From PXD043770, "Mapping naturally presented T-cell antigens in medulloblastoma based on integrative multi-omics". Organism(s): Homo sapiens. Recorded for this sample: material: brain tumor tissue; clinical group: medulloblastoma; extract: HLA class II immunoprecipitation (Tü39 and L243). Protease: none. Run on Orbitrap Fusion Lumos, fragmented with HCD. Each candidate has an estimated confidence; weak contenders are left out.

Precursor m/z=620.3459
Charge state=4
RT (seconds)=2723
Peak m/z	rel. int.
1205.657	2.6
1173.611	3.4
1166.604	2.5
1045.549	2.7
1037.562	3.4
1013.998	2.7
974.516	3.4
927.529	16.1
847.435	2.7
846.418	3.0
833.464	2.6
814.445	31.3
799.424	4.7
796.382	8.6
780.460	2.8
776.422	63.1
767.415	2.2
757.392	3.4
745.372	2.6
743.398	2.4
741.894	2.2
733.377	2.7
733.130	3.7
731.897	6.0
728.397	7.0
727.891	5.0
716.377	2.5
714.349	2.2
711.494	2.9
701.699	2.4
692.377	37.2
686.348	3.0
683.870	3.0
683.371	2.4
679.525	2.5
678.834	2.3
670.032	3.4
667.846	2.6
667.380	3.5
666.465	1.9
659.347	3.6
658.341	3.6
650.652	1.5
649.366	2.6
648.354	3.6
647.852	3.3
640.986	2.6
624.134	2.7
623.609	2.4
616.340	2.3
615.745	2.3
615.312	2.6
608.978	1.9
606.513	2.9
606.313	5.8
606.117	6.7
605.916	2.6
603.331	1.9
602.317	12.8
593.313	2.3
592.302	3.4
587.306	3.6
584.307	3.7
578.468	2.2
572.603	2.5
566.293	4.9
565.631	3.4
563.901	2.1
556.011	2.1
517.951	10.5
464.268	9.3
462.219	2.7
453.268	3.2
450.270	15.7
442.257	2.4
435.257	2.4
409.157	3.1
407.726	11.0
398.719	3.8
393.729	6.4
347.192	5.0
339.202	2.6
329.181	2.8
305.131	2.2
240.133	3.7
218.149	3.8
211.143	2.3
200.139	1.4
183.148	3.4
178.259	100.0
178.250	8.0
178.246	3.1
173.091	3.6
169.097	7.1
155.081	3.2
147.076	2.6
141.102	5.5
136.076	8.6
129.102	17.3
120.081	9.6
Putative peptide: KPKDPTFIPAPIQAKTSPVDEKA
Certainty: firm
Modified residues: none | Chemical formula: C113H184N28O34 | Monoisotopic mass: 2477.3530 Da | Error: +0.6 ppm | Cleavages seen: 14 of 22 | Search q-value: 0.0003 | Organism: Homo sapiens | Observed mass: 2477.354 Da | Residues whose order the peaks leave open: K1-T6, P11-I12, P18-V19, K22-A23
Peak labels: 218.149 [y2], 347.192 [y3], 462.219 [y4], 658.341 [y6], 745.372 [y7], 846.418 [y8], 974.516 [y9], 1045.549 [y10], 1173.611 [y11], 587.306 [y11++], 692.377 [y13++], 727.891 [y14++], 776.422 [y15++], 517.951 [y15+++], 667.380 [b6], 814.445 [b7], 407.726 [b7++], 927.529 [b8], 464.268 [b8++], 200.139 [y2-H2O], 329.181 [y3-H2O], 683.371 [y13-H2O++], 683.870 [y13-NH3++], 767.415 [y15-H2O++], 649.366 [b6-H2O], 398.719 [b7-H2O++], 339.202 [internal PIQ], 686.348 [internal PKDPTF], 120.081 [F immonium], 728.397 [y14++ isotope]